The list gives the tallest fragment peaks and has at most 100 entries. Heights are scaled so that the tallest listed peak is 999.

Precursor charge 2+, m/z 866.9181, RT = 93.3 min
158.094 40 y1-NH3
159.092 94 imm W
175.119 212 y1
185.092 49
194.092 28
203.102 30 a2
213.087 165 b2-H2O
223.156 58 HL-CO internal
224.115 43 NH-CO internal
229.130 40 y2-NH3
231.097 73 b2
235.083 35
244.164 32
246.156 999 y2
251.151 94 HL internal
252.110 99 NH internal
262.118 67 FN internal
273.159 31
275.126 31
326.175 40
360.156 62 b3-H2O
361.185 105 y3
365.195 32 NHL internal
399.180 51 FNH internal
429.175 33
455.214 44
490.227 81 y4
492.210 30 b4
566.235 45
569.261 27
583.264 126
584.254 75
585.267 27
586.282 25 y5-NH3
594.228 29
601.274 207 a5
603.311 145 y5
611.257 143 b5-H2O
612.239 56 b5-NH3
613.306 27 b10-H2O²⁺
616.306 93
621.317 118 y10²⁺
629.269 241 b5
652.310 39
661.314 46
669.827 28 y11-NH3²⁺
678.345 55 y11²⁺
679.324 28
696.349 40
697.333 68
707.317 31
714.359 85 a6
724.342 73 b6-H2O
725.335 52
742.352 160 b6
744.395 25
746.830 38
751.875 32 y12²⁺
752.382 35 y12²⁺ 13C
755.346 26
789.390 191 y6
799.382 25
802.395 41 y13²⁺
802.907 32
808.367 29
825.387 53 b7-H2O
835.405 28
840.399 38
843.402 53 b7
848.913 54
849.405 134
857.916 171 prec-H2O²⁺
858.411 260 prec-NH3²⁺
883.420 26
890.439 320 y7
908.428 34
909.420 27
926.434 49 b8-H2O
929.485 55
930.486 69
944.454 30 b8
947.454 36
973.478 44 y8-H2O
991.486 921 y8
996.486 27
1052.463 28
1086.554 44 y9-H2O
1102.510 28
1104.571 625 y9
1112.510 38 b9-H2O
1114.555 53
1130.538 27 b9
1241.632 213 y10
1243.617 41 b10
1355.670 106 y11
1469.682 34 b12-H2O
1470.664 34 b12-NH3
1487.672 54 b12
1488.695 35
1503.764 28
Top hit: ETFNHLTTWLEDAR
Confidence: 0.99
Chemical formula: C77H113N21O25 | Calculated mass: 1731.8216 Da | Mass error: -0.0 ppm | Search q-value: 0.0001 | Protein match: GTP-binding protein RAB2 (733057, Q19N37) | Species: Bombyx mori | Neutral mass: 1731.822 Da | Stretches of unproven order: none

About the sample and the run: Origin (species): Bombyx mori. Sample details: material: whole animal; time: egg, freshly laid (white); stage: egg. Enzyme used for proteolysis: trypsin. Acquisition: HCD on Orbitrap Exploris 480.